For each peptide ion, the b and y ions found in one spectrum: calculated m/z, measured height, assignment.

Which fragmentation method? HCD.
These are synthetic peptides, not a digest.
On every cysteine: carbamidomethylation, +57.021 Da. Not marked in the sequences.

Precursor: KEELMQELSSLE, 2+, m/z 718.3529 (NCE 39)
```text
148.060  100.0 "y1"
258.145  17.0 "b2"
261.145  82.0 "y2"
348.177  5.0 "y3"
380.189  9.0 "b6++"
387.187  19.0 "b3"
435.209  4.0 "y4"
444.710  11.0 "b7++"
500.271  36.0 "b4"
544.768  2.0 "b9++"
548.293  2.0 "y5"
631.312  58.0 "b5"
759.371  39.0 "b6"
805.394  2.0 "y7"
888.413  77.0 "b7"
1001.497  13.0 "b8"
1088.529  4.0 "b9"
1175.561  5.0 "b10"
```

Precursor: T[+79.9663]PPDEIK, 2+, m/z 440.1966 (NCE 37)
```text
147.113  27.0 "y1"
260.197  24.0 "y2"
301.163  5.0 "y5++"
349.690  21.0 "y6++"
389.239  9.0 "y3"
504.266  12.0 "y4"
601.319  100.0 "y5"
698.372  36.0 "y6"
```

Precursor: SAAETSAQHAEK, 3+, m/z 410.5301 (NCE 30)
```text
147.113  34.0 "y1"
159.076  100.0 "b2"
230.114  14.0 "b3"
276.155  10.0 "y2"
342.177  10.0 "y6++"
347.193  27.0 "y3"
385.693  21.0 "y7++"
436.217  44.0 "y8++"
484.251  37.0 "y4"
500.738  10.0 "y9++"
536.257  18.0 "y10++"
612.310  20.0 "y5"
683.347  41.0 "y6"
770.379  57.0 "y7"
871.427  68.0 "y8"
1000.469  6.0 "y9"
```

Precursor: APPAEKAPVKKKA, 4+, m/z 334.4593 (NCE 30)
```text
169.097  40.0 "b2"
218.150  33.0 "y2"
237.674  2.0 "y4++"
247.838  1.0 "y7+++"
266.150  9.0 "b3"
287.208  2.0 "y5++"
297.666  23.0 "b6++"
335.734  65.0 "y6++"
337.187  3.0 "b4"
346.245  26.0 "y3"
357.229  2.0 "y10+++"
371.253  16.0 "y7++"
389.580  100.0 "y11+++"
415.927  2.0 "b12+++"
421.931  44.0 "y12+++"
435.300  12.0 "y8++"
474.340  35.0 "y4"
499.821  20.0 "y9++"
535.340  45.0 "y10++"
573.408  16.0 "y5"
583.866  44.0 "y11++"
594.325  10.0 "b6"
670.461  53.0 "y6"
741.498  20.0 "y7"
869.593  5.0 "y8"
998.636  4.0 "y9"
1069.673  2.0 "y10"
```

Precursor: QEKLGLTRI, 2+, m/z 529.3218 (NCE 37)
```text
132.102  5.0 "y1"
258.108  4.0 "b2"
288.203  2.0 "y2"
389.251  10.0 "y3"
400.771  3.0 "y7++"
463.775  32.0 "b8++"
499.287  3.0 "b4"
502.335  8.0 "y4"
559.356  100.0 "y5"
672.440  63.0 "y6"
800.535  37.0 "y7"
929.578  5.0 "y8"
```

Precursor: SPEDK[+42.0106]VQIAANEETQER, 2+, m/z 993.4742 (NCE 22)
```text
175.119  9.0 "y1"
185.092  3.0 "b2"
304.162  9.0 "y2"
314.135  3.0 "b3"
429.162  3.0 "b4"
432.220  8.0 "y3"
533.268  9.0 "y4"
599.267  22.0 "b5"
662.310  10.0 "y5"
698.336  56.0 "b6"
791.353  13.0 "y6"
826.394  25.0 "b7"
901.432  11.0 "y15++"
905.396  34.0 "y7"
939.478  60.0 "b8"
949.958  4.0 "y16++"
976.433  55.0 "y8"
1010.515  29.0 "b9"
1047.470  100.0 "y9"
1081.552  15.0 "b10"
1160.554  31.0 "y10"
1195.595  4.0 "b11"
1288.613  70.0 "y11"
1324.638  10.0 "b12"
1387.681  20.0 "y12"
1453.681  3.0 "b13"
1554.728  3.0 "b14"
1557.787  3.0 "y13"
1811.829  3.0 "b16"
```

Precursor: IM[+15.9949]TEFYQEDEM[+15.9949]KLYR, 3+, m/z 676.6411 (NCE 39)
```text
175.119  100.0 "y1"
261.127  58.6 "b2"
290.184  6.7 "y4++"
338.182  84.0 "y2"
362.174  13.3 "b3"
363.702  6.7 "y5++"
451.266  85.4 "y3"
491.217  8.0 "b4"
579.361  64.0 "y4"
614.287  10.7 "y9++"
695.819  8.0 "y10++"
726.397  14.7 "y5"
769.353  8.0 "y11++"
855.439  20.0 "y6"
970.466  32.0 "y7"
1099.509  41.3 "y8"
1227.567  25.3 "y9"
```

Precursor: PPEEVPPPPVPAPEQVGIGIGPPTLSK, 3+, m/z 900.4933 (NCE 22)
```text
552.266  25.0 "b5"
642.382  29.2 "y6"
699.404  29.2 "y7"
746.922  45.8 "y15++"
812.488  8.3 "y8"
830.967  95.8 "y17++"
869.509  29.2 "y9"
1039.546  100.0 "b10"
1207.636  33.3 "b12"
1492.837  12.5 "y15"
1660.927  8.3 "y17"
```